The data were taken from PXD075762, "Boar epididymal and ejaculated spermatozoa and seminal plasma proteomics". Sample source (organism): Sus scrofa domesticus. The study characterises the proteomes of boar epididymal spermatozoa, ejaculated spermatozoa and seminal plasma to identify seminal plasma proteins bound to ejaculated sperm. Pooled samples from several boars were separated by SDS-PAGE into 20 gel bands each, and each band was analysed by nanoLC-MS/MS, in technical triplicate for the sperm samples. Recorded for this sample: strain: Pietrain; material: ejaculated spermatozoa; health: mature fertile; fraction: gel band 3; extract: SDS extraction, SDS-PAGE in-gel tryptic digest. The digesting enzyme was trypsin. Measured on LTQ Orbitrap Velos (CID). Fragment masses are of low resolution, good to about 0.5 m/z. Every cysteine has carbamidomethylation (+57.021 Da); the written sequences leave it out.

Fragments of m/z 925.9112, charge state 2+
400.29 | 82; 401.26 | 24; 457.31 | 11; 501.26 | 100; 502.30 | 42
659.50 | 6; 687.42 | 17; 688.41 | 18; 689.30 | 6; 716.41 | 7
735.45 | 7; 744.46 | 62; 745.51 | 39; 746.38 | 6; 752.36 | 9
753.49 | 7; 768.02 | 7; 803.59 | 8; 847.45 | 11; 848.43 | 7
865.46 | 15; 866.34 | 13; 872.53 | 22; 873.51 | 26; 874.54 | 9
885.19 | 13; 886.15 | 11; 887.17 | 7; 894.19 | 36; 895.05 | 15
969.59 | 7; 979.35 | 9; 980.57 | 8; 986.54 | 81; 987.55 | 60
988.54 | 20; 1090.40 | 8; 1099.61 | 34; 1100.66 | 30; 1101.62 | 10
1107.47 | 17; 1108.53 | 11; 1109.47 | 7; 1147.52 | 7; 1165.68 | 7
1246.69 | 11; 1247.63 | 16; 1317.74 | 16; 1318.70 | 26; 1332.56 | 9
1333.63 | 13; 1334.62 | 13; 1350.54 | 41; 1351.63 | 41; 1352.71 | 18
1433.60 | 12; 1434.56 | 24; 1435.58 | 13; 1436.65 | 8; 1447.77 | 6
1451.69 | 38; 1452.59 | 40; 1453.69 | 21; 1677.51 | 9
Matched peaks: y3 +PQR 400.29; y4 +T 501.26; y5 +W 687.42; y6 +G 744.46; y7 +Q 872.53; y8 +N 986.54; y9 +I 1099.61; y10 +M(ox) 1246.69; y11 +A 1317.74; y11^2+ 659.50; b7 752.36; b8 +I 865.46; b9 +N 979.35; b10 +Q 1107.47; b12 +GW 1350.54; b13 +T 1451.69; y8-NH3 969.59; b8-H2O 847.45; b10-NH3 1090.40; b11-NH3 1147.52; b12-H2O 1332.56; b12-NH3 1333.63; b13-H2O 1433.60; b13-NH3 1434.56; y3 iso1 401.26; y4 iso1 502.30; y6 iso1 745.51; b8-H2O iso1 848.43; y8 iso1 987.55; y9 iso1 1100.66; b10 iso1 1108.53; b12-NH3 iso1 1334.62; b12 iso1 1351.63; b13-NH3 iso1 1435.58; b13 iso1 1452.59
Top candidate: MDASEAM(ox)INQGWTPQR
Posterior probability: 0.99
Modifications: oxidation on M7 | Molecular formula: C76H119N23O27S2 | Error: -0.5 ppm | Share of listed intensity explained: 73% | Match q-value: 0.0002 | Measured neutral mass: 1849.808 Da